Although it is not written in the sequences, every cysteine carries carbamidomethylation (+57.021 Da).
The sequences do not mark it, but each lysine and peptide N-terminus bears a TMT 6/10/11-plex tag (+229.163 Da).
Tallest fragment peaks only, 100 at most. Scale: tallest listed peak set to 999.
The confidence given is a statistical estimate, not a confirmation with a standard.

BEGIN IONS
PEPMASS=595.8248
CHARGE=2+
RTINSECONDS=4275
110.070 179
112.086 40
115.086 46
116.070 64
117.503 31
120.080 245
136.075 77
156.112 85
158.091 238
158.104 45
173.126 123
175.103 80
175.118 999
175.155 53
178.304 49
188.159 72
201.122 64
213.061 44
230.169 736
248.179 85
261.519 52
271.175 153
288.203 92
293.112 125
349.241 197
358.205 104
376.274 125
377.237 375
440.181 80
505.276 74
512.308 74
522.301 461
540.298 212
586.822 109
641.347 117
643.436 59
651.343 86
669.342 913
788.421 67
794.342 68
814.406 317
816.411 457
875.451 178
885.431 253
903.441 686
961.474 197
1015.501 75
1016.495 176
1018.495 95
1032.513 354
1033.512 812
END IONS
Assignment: FYEFSIR
Reliability: 99%
Could also be: nothing close
Modified residues: only the fixed ones
Monoisotopic mass: 1189.6334 Da
Matched intensity: 72%
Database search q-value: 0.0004
Precursor neutral mass: 1189.635 Da
Peak assignments: Imm-R-NH3 (112.086), Imm-F (120.080), Imm-Y (136.075), y1-NH3 (158.091), int SI-CO (173.126), y1 (175.118), int SI (201.122), intact tag (230.169), y2-NH3 (271.175), y2 (288.203), int YE (293.112), a1 (349.241), y3-NH3 (358.205), b1 (377.237), int YEF (440.181), y4-NH3 (505.276), a2 (512.308), y4 (522.301), b2 (540.298), precursor-H2O++ (586.822), a3 (641.347), y5 (651.343), b3 (669.342), y6 (814.406), b4 (816.411), a5 (875.451), b5-H2O (885.431), b5 (903.441)

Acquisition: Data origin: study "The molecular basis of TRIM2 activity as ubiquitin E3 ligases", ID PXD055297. Species listed for the study: Homo sapiens and Mus musculus. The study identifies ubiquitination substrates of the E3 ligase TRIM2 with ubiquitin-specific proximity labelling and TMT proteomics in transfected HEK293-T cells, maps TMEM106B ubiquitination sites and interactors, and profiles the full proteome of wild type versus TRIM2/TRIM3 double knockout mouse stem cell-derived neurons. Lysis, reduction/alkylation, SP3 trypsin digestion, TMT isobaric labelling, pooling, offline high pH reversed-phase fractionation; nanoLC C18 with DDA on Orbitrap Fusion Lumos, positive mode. The sample: method: TMT isobaric labelling, high pH reversed-phase fractionation, nanoLC-MS/MS DDA; fraction: fraction 3. Digestion protease: trypsin. Fragmentation method: HCD.